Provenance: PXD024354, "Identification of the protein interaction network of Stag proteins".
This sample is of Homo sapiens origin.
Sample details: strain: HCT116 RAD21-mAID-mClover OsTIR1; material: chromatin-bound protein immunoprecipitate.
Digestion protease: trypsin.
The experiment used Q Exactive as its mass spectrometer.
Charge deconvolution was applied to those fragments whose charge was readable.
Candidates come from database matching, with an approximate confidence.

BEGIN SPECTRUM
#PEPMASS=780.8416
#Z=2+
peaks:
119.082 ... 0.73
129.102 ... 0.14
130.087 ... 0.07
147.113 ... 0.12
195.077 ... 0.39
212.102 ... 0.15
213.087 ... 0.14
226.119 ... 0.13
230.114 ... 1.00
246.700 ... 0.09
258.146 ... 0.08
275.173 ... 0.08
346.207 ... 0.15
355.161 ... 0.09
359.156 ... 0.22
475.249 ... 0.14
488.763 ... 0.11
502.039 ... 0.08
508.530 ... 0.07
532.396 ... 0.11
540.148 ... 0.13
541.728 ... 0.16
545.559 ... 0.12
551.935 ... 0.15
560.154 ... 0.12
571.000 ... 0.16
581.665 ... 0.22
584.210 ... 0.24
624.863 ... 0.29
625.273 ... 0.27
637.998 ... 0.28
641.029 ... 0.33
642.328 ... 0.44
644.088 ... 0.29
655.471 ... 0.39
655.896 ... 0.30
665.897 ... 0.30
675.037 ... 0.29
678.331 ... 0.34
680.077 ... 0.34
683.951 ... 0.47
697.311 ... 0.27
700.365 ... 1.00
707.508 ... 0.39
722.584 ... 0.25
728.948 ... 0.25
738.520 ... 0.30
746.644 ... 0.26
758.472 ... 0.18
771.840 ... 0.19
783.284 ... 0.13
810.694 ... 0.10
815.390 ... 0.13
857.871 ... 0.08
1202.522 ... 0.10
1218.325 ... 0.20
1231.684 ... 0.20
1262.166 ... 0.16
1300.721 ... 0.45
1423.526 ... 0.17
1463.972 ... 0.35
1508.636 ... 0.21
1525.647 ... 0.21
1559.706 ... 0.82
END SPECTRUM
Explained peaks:
ion	m/z
y1 +K	147.113
y2 +Q	275.173
y3 +A	346.207
y4 +E	475.249
y6 +PQ	700.365
y7 +D	815.390
y11	1202.522
b2 +TQ	230.114
b3 +E	359.156
y1-H2O	129.102
y1-NH3	130.087
y2-NH3	258.146
b2-H2O	212.102
b2-NH3	213.087
p-H2O²⁺	771.840
int. PQE	355.161
First choice: TQESGDQDPQEAQK, probability 0.99
Modifications: none | Calculated monoisotopic mass: 1559.6700 Da | Intensity explained: 24% | Bond coverage: 8 of 13 | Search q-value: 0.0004 | Taxon: Homo sapiens | Measured neutral mass: 1559.669 Da